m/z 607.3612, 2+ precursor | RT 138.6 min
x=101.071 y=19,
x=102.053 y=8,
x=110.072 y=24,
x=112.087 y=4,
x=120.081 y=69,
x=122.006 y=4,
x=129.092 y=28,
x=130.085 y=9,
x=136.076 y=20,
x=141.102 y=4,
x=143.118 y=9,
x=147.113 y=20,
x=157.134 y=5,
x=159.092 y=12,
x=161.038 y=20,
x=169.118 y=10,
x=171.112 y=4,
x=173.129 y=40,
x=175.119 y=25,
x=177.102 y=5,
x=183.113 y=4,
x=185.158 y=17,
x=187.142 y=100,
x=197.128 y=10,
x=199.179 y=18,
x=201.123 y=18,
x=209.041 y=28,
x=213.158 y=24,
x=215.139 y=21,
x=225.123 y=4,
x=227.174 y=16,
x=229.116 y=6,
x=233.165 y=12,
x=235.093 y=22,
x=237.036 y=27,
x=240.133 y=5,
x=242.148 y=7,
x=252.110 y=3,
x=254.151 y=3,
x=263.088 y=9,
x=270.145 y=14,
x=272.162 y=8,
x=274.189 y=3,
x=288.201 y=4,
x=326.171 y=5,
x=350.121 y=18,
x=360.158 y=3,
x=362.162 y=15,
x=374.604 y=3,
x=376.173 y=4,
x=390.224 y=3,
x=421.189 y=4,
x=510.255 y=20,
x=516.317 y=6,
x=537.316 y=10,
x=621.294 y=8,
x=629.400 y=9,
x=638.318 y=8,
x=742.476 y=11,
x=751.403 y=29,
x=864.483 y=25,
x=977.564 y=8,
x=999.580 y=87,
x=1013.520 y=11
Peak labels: 112.09 -> Imm-R-17, 175.12 -> y1, 187.14 -> a2, 197.13 -> b2-18, 215.14 -> b2, 242.15 -> IGA internal, 254.15 -> b3-18, 272.16 -> b3, 274.19 -> y2, 516.32 -> y4, 629.40 -> y5, 742.48 -> y6, 999.58 -> y9
Rank 1: TIGAELIELVR
P(correct): 0.99
Modified residues: none
Calculated mass: 1212.7078 Da
Share of listed intensity explained: 29%
Neutral mass: 1212.708 Da
Order not shown by the fragments: T1-I2, A4-E5, E8-L9
Probably co-isolated: SC[Methylthio]LLLQFTDK/2 at m/z 607.30, with 147.11 -> y1, 237.04 -> b2, 350.12 -> b3, 510.26 -> y4, 638.32 -> y5, 751.40 -> y6, 864.48 -> y7, 977.56 -> y8

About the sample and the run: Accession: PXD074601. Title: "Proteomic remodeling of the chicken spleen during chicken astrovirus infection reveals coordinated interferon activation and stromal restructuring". The material is from Gallus gallus. Recorded for this sample: strain: specific-pathogen-free White Leghorn; material: spleen; time: 4 days post-infection. Digestion of the proteins employed trypsin. The mass spectrometer used for acquisition was Q Exactive.